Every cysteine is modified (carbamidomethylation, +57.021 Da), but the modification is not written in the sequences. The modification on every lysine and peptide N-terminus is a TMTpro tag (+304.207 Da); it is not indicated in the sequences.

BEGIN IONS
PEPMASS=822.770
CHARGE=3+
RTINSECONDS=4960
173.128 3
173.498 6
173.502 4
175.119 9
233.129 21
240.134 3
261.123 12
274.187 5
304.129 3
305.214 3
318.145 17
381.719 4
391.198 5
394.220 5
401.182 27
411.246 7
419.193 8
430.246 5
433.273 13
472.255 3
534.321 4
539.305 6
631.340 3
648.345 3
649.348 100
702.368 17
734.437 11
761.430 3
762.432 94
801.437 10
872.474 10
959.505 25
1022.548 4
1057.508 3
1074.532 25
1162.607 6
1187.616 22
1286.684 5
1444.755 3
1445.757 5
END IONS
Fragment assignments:
* 175.119 = y1
* 233.129 = internal PY-CO
* 261.123 = internal PY
* 274.187 = y2
* 305.214 = intact tag
* 318.145 = internal PYG
* 391.198 = internal VYQ
* 394.220 = y3-NH3
* 411.246 = y3
* 419.193 = internal PYGT
* 433.273 = b1
* 534.321 = b2
* 539.305 = y4
* 631.340 = b3-H2O
* 649.348 = b3
* 702.368 = y5
* 734.437 = a4
* 762.432 = b4
* 801.437 = y6
* 872.474 = y7
* 959.505 = y8
* 1022.548 = b6
* 1057.508 = y9-NH3
* 1074.532 = y9
* 1162.607 = b8-H2O
* 1187.616 = y10
* 1286.684 = y11
* 1444.755 = y13
* 1445.757 = y13+i
ID: QTDIPYGTVLDSAVYQHVR
How sure: 99%
Alternatives: none
Monoisotopic mass: 2465.2875 Da; Intensity explained: 88%; Bonds covered: 16 of 18; Protein: Glutamate receptor ionotropic, delta-2 (Grid2, Q63226); Protein positions: 674-692; Precursor neutral mass: 2465.288 Da; Residues whose order the peaks leave open: P5-Y6, G7-T8

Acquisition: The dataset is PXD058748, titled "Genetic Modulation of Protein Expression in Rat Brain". The biological material was derived from Rattus norvegicus. Conditions of this sample: material: whole brain. Proteins were subjected to digestion with trypsin. How were the spectra acquired? On Orbitrap Fusion, using HCD.